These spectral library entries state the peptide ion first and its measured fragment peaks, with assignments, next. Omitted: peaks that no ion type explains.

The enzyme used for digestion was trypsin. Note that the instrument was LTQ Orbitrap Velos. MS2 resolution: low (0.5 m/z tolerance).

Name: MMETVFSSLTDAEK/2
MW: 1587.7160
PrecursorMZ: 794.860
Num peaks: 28
392.1 5 b3
462.2 7 y4
475.2 5 b4-H2O
493.1 5 b4
563.3 14 y5
574.2 28 b5-H2O
592.2 20 b5
593.3 5 b5 13C
676.4 10 y6
721.2 12 b6-H2O
739.3 10 b6
763.4 29 y7
764.4 10 y7 13C
785.7 9 p-H2O²⁺
808.4 5 b7-H2O
826.3 5 b7
850.4 34 y8
851.4 12 y8 13C
979.4 5 y9-H2O
997.4 100 y9
998.4 40 y9 13C
1008.4 5 b9-H2O
1096.5 12 y10
1097.5 6 y10 13C
1197.5 10 y11
1198.5 6 y11 13C
1326.6 9 y12
1327.5 5 y12 13C
Confidence in the match: 99%

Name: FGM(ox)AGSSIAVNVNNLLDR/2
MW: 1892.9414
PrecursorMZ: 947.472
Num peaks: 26
630.4 12 y5
744.4 44 y6
745.4 14 y6 13C
749.3 21 b8-H2O
767.4 12 b8
820.3 14 b9-H2O
838.4 14 b9
843.4 23 y7
844.4 10 y7 13C
919.4 32 b10-H2O
920.5 22 b10-H2O 13C
937.5 10 b10
957.5 94 y8
958.5 30 y8 13C
1051.4 8 b11
1056.5 49 y9
1057.5 23 y9 13C
1127.6 100 y10
1128.6 45 y10 13C
1150.5 16 b12
1151.5 9 b12 13C
1240.6 20 y11
1241.6 12 y11 13C
1327.6 18 y12
1328.7 11 y12 13C
1471.7 10 y14
Confidence in the match: 99%

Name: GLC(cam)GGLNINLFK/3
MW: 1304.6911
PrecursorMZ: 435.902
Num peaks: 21
147.0 11 y1
294.1 25 y2
317.8 15 y5²⁺
331.1 25 b3
336.7 22 b7²⁺
374.8 42 y6²⁺
393.2 45 b8²⁺
407.2 38 y3
408.2 14 y3 13C
445.1 17 b5
488.4 24 y9²⁺
506.9 25 b10²⁺
521.2 100 y4
522.3 24 y4 13C
558.2 41 b6
568.4 56 y10²⁺
580.4 18 b11²⁺
634.3 31 y5
672.2 53 b7
673.3 14 b7 13C
748.4 13 y6
Confidence in the match: 99%